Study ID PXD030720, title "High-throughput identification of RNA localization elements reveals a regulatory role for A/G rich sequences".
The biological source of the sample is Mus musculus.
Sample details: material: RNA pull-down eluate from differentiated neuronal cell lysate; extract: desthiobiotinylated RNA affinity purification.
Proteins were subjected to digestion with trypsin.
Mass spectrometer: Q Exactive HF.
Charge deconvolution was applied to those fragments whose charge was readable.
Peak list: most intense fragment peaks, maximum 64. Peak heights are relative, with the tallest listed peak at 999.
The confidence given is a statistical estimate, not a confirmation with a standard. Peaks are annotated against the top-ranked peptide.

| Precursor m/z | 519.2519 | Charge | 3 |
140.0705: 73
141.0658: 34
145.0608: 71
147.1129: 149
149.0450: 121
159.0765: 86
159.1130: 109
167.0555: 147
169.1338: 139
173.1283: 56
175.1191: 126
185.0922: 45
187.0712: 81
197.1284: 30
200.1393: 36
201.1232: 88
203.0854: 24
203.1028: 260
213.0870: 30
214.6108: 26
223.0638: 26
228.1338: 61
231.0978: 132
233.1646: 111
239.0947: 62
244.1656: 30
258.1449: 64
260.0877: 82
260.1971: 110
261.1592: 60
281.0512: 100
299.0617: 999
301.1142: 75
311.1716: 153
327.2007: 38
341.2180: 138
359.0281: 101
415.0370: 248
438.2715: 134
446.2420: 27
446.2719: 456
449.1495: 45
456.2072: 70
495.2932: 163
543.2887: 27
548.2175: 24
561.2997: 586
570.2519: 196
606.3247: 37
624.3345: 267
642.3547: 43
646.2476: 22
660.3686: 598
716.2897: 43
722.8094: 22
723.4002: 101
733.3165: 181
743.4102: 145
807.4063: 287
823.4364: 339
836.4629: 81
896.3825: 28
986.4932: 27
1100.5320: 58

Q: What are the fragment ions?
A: 175.1191 (y1); 446.2719 (y4); 561.2997 (y5); 660.3686 (y6); 823.4364 (y7); 986.4932 (y8); 1100.5320 (y9); 145.0608 (b2); 260.0877 (b3); 456.2072 (b5); 570.2519 (b6); 733.3165 (b7); 896.3825 (b8); 543.2887 (y5-H2O); 642.3547 (y6-H2O); 716.2897 (b7-NH3); 311.1716 (internal PVN)

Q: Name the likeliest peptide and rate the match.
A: SGDPVNYYVDTAVR
Certainty: high, 99%

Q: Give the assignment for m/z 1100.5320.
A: Peak at m/z 1100.5320, assigned y9: the last 9 residues (NYYVDTAVR), charge 1+.

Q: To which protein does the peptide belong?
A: Small ribosomal subunit protein uS3 (Rps3, P62908), residues 160 to 173.